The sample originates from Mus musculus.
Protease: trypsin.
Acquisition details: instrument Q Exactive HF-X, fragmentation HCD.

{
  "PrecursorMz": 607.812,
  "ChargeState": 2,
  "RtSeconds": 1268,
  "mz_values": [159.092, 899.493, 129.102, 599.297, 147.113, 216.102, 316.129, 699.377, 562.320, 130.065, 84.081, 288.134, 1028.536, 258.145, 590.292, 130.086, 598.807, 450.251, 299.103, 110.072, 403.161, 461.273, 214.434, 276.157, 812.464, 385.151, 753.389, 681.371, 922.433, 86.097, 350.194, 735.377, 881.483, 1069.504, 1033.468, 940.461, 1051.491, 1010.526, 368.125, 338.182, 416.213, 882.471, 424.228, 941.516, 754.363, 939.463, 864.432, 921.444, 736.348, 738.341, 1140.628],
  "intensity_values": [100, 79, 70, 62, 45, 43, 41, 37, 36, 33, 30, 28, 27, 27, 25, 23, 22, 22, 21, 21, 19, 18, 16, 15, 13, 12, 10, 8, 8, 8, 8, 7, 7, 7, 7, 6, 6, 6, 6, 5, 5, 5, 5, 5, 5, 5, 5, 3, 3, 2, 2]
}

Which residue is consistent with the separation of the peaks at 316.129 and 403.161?
Spacing 87.032 -> serine (S), residue mass 87.032.

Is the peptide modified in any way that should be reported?
No reportable modification.

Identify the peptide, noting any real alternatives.
WESLHTGKEK
P(correct): 99%

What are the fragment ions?
159.092 imm(W) | 899.493 y8 | 129.102 y1-H2O | 599.297 parent-NH3^2+ | 147.113 y1 | 316.129 b2 | 699.377 y6 | 562.320 y5 | 84.081 imm(K-NH3) | 288.134 a2 | 1028.536 y9 | 258.145 y2-H2O | 130.086 y1-NH3 | 598.807 parent-H2O^2+ | 450.251 y8^2+ | 110.072 imm(H) | 403.161 b3 | 461.273 y4 | 276.157 y2 | 812.464 y7 | 385.151 b3-H2O | 681.371 y6-H2O | 922.433 b8-NH3 | 86.097 imm(L/I) | 350.194 y6^2+ | 881.483 y8-H2O | 1051.491 b9-NH3 | 1010.526 y9-H2O | 338.182 internal-SLH | 416.213 internal-TGKE | 882.471 y8-NH3 | 424.228 internal-HTGK | 939.463 b8 | 736.348 b6-H2O

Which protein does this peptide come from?
Thyroid hormone receptor-associated protein 3 (Thrap3, Q569Z6), residues 469 to 478.

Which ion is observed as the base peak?
The ion imm(W) gives the peak at m/z 159.092; it corresponds to the immonium ion of tryptophan.

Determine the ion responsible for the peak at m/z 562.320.
Ion: y5. m/z: 562.320. Corresponds to the last 5 residues (TGKEK), charge 1+.

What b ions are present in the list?
b2, b3 and b8.